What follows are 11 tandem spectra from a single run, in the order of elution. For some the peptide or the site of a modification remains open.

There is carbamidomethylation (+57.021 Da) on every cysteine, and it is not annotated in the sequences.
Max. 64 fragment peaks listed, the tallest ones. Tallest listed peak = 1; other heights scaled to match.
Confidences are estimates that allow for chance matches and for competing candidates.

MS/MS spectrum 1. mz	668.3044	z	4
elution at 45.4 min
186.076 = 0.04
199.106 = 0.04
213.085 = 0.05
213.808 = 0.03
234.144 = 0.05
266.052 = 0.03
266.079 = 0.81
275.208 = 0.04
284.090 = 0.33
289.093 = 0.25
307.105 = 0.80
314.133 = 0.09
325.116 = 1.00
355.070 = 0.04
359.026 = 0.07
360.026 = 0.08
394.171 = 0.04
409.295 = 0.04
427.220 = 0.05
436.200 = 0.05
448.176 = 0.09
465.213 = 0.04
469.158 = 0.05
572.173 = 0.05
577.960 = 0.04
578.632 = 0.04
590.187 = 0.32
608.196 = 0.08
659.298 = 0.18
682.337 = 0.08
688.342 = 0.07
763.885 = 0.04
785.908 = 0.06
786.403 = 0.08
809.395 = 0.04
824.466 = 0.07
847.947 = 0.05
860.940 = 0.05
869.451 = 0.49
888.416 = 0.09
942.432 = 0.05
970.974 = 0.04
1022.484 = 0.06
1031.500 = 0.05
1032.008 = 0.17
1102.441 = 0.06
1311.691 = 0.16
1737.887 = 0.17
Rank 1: no reliable match

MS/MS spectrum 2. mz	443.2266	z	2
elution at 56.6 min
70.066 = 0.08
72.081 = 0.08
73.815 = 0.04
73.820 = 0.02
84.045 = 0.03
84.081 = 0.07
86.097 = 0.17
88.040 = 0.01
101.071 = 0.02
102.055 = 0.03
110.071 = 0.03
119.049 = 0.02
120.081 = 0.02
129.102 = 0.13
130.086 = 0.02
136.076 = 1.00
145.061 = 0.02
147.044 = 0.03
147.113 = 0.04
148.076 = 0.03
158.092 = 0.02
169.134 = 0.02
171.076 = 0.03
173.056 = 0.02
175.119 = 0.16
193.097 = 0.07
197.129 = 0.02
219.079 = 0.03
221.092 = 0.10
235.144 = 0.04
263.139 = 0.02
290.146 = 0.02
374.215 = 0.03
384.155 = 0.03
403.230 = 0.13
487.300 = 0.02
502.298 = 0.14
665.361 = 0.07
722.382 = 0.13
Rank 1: YGVEVYR
Confidence: doubtful
Peaks accounted for: 72.081: immonium V | 84.045: immonium E-H2O | 102.055: immonium E | 136.076: immonium Y | 158.092: y1-NH3+ | 175.119: y1+ | 193.097: a2+ | 221.092: b2+ | 235.144: internal VY-CO | 263.139: internal VY | 665.361: y5+ | 722.382: y6+

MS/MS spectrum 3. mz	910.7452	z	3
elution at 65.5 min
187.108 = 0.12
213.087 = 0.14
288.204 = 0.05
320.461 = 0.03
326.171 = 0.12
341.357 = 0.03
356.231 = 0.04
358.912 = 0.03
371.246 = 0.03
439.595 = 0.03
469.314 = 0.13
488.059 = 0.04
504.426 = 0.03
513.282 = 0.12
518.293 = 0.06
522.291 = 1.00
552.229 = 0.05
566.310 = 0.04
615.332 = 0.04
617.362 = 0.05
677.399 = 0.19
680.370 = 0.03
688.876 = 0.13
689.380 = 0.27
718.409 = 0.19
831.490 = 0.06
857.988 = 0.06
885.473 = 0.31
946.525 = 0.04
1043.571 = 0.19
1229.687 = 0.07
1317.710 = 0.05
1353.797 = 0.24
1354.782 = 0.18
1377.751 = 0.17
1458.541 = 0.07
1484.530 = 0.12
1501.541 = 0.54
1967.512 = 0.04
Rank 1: unknown

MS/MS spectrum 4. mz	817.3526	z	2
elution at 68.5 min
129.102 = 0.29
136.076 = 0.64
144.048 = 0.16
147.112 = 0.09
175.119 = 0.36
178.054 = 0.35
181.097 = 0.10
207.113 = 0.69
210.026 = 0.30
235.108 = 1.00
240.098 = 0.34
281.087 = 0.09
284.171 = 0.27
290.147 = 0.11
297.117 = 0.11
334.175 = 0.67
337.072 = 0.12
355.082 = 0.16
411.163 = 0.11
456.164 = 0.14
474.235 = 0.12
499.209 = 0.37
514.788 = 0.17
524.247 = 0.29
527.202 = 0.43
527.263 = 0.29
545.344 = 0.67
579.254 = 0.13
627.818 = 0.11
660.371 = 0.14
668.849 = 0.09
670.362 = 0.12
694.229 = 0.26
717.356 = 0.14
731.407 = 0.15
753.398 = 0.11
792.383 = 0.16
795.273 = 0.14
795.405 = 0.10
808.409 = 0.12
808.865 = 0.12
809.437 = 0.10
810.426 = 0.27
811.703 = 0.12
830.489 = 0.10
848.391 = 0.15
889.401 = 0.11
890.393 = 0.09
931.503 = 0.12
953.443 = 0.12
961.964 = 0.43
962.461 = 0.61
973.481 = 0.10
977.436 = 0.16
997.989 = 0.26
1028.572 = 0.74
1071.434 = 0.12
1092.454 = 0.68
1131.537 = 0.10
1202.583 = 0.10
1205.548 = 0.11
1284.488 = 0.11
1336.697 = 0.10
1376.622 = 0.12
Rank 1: EQGNIDEMNAEIDR
Confidence: fairly confident
Matched intensity: 18% | Order not shown by the fragments: E1-Q2, G3-N4, N9-I12
Peaks accounted for: 175.119: y1+ | 240.098: b2-H2O+ | 290.147: y2+ | 297.117: b3-H2O+ | 411.163: b4-H2O+ | 524.247: b5-H2O+ | 717.356: y6+ | 848.391: y7+ | 977.436: y8+ | 1092.454: y9+ | 1205.548: y10+ | 1376.622: y12+

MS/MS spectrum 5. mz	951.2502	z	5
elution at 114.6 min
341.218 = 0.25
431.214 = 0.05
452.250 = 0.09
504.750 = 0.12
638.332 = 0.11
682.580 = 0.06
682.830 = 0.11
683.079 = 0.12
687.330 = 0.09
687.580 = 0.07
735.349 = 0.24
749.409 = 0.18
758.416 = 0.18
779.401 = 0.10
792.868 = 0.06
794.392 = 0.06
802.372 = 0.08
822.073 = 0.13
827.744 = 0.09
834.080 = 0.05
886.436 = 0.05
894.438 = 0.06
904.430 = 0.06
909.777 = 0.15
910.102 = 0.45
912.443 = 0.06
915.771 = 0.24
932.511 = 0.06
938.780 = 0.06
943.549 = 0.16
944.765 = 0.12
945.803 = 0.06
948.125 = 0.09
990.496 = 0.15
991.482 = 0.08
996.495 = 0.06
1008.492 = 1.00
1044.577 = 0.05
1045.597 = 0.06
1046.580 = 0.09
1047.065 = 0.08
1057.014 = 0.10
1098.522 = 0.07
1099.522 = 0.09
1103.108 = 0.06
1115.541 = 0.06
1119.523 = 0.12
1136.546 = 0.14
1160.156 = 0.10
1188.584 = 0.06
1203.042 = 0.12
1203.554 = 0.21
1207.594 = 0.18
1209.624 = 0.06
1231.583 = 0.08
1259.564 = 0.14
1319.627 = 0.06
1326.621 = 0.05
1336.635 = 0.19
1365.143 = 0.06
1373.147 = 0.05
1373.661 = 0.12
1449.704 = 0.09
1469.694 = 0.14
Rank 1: unidentified

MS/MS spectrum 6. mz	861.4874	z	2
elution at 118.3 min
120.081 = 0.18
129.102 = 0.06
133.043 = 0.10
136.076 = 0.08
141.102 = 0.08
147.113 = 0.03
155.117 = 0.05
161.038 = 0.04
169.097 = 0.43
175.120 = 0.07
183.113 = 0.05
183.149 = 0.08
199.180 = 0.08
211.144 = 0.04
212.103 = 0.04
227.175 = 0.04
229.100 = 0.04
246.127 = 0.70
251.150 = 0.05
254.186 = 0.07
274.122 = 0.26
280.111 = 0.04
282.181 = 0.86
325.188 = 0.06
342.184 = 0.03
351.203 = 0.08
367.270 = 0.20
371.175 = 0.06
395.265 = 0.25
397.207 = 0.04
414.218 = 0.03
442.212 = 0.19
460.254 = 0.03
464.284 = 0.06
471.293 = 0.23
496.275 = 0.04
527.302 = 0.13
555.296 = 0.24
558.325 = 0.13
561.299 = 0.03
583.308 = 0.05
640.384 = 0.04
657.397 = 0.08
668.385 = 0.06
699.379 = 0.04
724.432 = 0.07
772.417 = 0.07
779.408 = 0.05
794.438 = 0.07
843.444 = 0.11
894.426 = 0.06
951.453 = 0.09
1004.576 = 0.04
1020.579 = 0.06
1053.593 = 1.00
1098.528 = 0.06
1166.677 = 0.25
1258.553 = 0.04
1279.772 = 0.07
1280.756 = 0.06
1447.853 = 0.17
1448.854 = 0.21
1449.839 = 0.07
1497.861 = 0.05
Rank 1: unidentified
Some peaks fit a peptide that may have been co-isolated: CLPAIIPLADVSPNLK [z=2] - 147.113: y1+ | 274.122: b2+ | 371.175: b3+ | 442.212: b4+ | 471.293: y4+ | 555.296: b5+ | 558.325: y5+ | 657.397: y6+ | 772.417: y7+ | 1053.593: y10+ | 1166.677: y11+ | 1447.853: y14+

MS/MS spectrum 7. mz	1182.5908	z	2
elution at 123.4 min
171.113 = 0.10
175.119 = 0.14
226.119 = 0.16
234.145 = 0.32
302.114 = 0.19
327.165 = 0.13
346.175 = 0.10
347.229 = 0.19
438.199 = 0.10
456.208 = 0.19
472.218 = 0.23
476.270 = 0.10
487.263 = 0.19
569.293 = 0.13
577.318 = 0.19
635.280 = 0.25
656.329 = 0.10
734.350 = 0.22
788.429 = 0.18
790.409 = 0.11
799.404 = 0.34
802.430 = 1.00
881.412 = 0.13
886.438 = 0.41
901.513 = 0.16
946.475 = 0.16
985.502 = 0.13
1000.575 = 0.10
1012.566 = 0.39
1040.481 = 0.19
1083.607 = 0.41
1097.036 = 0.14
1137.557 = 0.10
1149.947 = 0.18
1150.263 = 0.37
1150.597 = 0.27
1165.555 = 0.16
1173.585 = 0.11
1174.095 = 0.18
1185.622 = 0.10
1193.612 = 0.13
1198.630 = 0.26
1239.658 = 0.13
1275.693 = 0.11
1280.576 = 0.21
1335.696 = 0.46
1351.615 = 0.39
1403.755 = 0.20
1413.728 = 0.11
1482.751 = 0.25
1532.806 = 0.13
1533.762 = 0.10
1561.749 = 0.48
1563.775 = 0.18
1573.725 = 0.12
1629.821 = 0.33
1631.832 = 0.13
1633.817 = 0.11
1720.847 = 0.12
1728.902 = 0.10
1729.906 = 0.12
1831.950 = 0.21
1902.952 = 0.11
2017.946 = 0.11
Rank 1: no reliable match
Some peaks fit a peptide that may have been co-isolated: AVWDYVFFHDAPLPQTEISK [z=2] - 171.113: b2+ | 234.145: y2+ | 347.229: y3+ | 472.218: b4+ | 476.270: y4+ | 577.318: y5+ | 635.280: b5+ | 734.350: b6+ | 802.430: y7+ | 1012.566: y9+ | 1083.607: y10+ | 1198.630: y11+ | 1280.576: b10+ | 1335.696: y12+ | 1351.615: b11+ | 1482.751: y13+ | 1561.749: b13+ | 1629.821: y14+ | 1728.902: y15+

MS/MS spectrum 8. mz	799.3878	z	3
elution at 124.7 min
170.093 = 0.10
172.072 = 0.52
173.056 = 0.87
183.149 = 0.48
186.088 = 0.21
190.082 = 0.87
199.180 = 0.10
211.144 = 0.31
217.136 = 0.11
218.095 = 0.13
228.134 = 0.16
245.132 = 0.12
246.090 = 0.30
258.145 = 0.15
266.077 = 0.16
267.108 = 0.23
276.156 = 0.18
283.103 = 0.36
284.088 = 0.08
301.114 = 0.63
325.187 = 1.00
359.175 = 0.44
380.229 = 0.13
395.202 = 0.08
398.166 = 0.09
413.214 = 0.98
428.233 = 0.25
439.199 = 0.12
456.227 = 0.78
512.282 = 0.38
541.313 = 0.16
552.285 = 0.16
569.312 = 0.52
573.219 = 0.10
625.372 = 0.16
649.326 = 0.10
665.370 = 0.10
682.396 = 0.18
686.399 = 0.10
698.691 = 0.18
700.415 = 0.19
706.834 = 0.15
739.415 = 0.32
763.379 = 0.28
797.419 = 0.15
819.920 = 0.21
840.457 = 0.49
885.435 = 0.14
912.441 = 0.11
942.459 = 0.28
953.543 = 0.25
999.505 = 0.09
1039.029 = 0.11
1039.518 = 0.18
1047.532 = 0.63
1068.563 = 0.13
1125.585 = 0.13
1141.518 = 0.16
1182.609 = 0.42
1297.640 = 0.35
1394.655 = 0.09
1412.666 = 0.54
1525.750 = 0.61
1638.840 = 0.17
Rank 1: none found
Some peaks fit a peptide that may have been co-isolated: DGQPLNMILDDGGDLTNLVHEK [z=3] - 173.056: b2+ | 276.156: y2+ | 301.114: b3+ | 398.166: b4+ | 413.214: y3+ | 512.282: y4+ | 739.415: y6+ | 840.457: y7+ | 953.543: y8+ | 1068.563: y9+ | 1125.585: y10+ | 1182.609: y11+ | 1297.640: y12+ | 1412.666: y13+ | 1525.750: y14+ | 1638.840: y15+

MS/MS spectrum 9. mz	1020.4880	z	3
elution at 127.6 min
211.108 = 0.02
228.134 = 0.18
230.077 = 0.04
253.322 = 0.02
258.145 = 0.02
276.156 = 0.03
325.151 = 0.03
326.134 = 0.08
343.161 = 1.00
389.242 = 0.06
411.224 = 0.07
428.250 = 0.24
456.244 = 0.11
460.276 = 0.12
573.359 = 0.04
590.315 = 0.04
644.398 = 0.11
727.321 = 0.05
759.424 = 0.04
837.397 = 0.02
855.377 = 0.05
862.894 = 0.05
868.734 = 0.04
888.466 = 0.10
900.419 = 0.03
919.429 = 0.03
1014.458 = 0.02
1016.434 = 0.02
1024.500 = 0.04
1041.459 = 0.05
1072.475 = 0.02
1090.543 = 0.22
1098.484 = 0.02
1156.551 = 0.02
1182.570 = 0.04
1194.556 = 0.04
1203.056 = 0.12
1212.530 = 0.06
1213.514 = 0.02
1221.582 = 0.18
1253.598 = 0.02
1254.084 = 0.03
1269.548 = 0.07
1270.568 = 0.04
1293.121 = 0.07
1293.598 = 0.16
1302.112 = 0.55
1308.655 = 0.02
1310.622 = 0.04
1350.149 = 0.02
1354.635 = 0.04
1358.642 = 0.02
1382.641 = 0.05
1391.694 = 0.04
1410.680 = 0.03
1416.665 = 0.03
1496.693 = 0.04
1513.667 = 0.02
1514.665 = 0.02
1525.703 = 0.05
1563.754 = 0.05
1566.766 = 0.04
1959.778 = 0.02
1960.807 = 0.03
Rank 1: no confident match

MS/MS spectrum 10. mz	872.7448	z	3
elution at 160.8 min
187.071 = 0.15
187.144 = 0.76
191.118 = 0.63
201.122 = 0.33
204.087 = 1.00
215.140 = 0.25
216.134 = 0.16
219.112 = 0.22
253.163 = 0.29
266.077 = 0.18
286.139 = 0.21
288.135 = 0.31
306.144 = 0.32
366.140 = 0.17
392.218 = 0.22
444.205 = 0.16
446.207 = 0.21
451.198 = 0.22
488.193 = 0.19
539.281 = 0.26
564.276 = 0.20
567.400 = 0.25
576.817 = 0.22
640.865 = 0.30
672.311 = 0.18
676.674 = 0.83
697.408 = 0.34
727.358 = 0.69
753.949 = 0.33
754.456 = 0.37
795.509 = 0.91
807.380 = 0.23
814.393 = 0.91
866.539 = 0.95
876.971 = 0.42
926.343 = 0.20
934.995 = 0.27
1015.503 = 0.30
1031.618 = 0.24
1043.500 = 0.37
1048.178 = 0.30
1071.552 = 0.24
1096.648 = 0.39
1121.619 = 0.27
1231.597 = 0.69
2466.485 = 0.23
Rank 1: not identified

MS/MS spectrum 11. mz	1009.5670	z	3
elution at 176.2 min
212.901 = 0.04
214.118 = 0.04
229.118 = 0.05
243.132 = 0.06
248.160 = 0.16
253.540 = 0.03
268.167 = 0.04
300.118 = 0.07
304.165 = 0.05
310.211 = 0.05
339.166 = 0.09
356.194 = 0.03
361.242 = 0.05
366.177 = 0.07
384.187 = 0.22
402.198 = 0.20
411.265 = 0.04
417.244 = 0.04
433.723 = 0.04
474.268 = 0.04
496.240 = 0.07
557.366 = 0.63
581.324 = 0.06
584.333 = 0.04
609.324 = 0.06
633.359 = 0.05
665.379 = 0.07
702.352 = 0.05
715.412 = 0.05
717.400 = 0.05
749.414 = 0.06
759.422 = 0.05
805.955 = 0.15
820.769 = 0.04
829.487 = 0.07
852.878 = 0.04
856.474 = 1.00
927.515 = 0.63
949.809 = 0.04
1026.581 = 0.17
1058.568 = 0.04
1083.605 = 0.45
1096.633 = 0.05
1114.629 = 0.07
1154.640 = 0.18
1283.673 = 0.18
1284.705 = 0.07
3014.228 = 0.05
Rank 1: no confident match

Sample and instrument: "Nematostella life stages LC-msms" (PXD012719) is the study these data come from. The sample analysed here came from Nematostella vectensis. Eggs dejellied with cysteine; lysis in 8 M urea/ammonium bicarbonate, DTT/iodoacetamide, trypsin digestion, C18 StageTip desalting; nanoUHPLC 180-min gradient on 50 cm PepMap C18, Q Exactive Plus, data-dependent top-15 HCD. Proteins were cut into peptides with trypsin. Fragmentation: HCD.